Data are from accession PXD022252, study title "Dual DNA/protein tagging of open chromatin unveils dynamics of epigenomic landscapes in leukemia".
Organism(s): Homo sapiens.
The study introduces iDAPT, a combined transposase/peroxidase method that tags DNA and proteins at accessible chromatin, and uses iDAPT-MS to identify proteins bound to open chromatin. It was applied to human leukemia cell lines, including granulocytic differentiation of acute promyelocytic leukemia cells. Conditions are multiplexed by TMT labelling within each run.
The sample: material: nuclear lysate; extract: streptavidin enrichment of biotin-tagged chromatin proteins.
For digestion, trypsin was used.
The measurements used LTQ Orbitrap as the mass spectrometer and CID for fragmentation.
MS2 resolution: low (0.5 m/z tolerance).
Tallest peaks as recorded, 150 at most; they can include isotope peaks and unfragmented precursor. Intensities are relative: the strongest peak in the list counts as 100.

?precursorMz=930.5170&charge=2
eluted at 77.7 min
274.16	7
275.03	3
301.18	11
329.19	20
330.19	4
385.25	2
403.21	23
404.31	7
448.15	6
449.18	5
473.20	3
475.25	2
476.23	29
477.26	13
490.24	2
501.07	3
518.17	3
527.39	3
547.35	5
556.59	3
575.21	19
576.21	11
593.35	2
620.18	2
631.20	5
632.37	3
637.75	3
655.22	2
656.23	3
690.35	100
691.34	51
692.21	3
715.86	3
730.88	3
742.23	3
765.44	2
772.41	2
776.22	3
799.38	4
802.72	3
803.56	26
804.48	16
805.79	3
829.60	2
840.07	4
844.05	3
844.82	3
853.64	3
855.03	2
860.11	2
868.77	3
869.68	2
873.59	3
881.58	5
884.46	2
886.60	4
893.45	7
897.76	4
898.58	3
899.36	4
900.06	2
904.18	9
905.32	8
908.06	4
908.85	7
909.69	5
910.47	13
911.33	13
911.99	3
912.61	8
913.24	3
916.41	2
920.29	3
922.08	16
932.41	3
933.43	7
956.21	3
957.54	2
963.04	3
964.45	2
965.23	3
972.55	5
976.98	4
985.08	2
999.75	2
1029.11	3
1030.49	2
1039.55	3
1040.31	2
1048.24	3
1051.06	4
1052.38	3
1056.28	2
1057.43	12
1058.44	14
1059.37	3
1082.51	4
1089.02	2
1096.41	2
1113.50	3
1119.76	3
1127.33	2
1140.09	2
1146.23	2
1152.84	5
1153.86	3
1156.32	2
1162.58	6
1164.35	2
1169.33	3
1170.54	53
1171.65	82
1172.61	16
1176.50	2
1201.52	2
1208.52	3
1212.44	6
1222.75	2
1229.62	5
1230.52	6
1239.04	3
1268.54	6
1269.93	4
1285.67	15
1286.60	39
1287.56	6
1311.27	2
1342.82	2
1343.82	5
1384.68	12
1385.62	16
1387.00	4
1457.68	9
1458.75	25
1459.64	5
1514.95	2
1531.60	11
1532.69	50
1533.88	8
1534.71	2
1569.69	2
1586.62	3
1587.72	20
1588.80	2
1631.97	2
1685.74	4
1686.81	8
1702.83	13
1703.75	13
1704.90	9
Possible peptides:
1) (tmt)-VFVDLEPTVIDEVR (high)
PTMs: a TMT 6/10/11-plex tag on the N-terminus
Molecular formula: C82[13C]4H139N18[15N]O26
Calculated mass: 1859.0243 Da
Error: -2.6 ppm
Cleavages seen: 9 of 13
Precursor neutral mass: 1859.019 Da
Stretches of unproven order: E6-V9, V13-R14
Identified fragments: 274.16: y2, 301.18: a1, 329.19: b1, 385.25: y3-H2O, 403.21: y3, 404.31: y3 M+1, 476.23: b2, 477.26: b2 M+1, 518.17: y4, 547.35: a3, 575.21: b3, 631.20: y5, 690.35: b4, 691.34: b4 M+1, 803.56: b5, 804.48: b5 M+1, 910.47: y8-H2O, 1039.55: y9-H2O, 1057.43: y9, 1170.54: y10, 1229.62: b9, 1268.54: y11-NH3, 1285.67: y11, 1342.82: b10, 1384.68: y12, 1457.68: b11